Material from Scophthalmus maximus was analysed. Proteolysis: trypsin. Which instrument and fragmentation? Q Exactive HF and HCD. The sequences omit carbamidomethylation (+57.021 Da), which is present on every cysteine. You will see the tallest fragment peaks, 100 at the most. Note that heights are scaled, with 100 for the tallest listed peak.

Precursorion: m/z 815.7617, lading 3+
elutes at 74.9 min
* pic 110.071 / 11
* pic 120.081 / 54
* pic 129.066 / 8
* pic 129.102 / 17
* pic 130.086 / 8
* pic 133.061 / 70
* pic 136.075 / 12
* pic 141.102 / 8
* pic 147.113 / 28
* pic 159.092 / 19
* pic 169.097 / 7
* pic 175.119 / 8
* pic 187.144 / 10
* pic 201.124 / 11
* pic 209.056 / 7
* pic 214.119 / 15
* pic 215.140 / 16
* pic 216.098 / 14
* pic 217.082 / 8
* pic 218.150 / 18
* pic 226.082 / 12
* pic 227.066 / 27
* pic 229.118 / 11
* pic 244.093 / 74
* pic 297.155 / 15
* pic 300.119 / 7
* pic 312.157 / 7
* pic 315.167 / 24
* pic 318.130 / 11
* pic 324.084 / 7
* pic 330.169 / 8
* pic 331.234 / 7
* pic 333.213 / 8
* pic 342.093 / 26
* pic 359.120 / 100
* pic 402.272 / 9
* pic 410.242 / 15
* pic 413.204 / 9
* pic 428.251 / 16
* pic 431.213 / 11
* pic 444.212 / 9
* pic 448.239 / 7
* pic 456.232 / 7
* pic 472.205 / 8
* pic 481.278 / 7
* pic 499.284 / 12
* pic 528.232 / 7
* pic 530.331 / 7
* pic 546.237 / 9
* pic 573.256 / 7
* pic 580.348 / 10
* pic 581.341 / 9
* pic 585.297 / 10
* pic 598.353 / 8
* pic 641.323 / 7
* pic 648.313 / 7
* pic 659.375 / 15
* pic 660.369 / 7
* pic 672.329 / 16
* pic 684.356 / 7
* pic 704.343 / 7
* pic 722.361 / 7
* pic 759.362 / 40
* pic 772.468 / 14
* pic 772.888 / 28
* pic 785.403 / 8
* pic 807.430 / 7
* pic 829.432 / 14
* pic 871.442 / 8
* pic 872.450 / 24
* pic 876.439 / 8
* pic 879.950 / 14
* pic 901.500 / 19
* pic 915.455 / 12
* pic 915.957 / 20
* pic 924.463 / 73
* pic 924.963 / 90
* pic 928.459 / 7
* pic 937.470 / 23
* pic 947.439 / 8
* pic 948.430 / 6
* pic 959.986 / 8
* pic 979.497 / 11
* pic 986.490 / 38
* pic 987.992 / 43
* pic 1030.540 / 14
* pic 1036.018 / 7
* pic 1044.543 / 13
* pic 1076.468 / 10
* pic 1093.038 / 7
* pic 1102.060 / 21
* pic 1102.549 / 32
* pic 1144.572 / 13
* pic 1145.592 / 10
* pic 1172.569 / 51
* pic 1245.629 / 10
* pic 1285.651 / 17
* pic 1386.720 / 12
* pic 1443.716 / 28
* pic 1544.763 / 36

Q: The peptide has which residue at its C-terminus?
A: Residue: lysine (K).

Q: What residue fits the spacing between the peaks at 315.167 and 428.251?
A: The two peaks differ by 113.084; this matches leucine or isoleucine (L/I), residue mass 113.084.

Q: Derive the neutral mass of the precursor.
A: Applying (m/z − 1.00728) × 3 yields 2444.263 Da.

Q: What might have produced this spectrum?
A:
1. VNTIVAPPGGFFTNEEIEQALAK (high)

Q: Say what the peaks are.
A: 147.113 is y1, 218.150 is y2, 331.234 is y3, 402.272 is y4, 530.331 is y5, 659.375 is y6, 901.500 is y8, 1030.540 is y9, 1144.572 is y10, 1245.629 is y11, 924.463 is y17^2, 959.986 is y18^2, 214.119 is b2, 315.167 is b3, 428.251 is b4, 598.353 is b6, 1544.763 is b15, 129.102 is y1-H2O, 130.086 is y1-NH3, 201.124 is y2-NH3, 915.455 is y17-H2O^2, 915.957 is y17-NH3^2, 297.155 is b3-H2O, 410.242 is b4-H2O, 580.348 is b6-H2O, 120.081 is imm F, 924.963 is y17^2+i
Probably co-isolated: DQDLTDTITGTLWNLSSHDSVK (3+), giving 244.093 is b2, 333.213 is y3, 359.120 is b3, 448.239 is y4, 472.205 is b4, 585.297 is y5, 672.329 is y6, 759.362 is y7, 872.450 is y8, 986.490 is y9, 1172.569 is y10, 1285.651 is y11, 1443.716 is y13